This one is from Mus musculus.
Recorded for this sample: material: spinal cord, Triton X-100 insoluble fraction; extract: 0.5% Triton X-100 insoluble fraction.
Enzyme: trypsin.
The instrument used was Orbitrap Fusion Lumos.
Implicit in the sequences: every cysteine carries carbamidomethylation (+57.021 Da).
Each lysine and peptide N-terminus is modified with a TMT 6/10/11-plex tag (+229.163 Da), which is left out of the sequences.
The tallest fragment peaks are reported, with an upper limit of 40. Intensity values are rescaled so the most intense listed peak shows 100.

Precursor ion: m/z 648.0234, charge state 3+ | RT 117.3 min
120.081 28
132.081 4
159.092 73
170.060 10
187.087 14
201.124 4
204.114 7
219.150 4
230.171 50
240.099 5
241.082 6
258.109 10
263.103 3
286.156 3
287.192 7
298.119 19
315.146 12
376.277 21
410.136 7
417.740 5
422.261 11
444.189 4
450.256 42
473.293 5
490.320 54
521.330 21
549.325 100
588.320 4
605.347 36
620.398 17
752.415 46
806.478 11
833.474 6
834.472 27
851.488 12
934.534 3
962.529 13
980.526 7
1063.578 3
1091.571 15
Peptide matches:
* GYVVWQEVFDNK (very strong, 99%)
Modifications: only the fixed ones
Molecular formula: C86[13C]8H138N18[15N]2O24
Calculated mass: 1941.0402 Da
Error: +4.2 ppm
Share of listed intensity explained: 87%
Bonds covered: 10 of 11
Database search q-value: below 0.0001
Taxon: Mus musculus
Assigned peaks:
  549.325 b3
  159.092 imm W
  490.320 y2
  230.171 tag ion
  752.415 y4
  450.256 b2
  605.347 y3
  120.081 imm F
  834.472 b5
  521.330 a3
  376.277 y1
  1091.571 b7
  962.529 b6
  851.488 y5
  315.146 int. WQ
  422.261 a2
  806.478 a5
  258.109 int. QE
  287.192 b1
  980.526 y6
  833.474 y5-H2O
  240.099 int. QE-H2O
  473.293 y2-NH3
  444.189 int. WQE
  588.320 y3-NH3
  286.156 int. VW
  934.534 a6
  1063.578 a7
  263.103 int. FD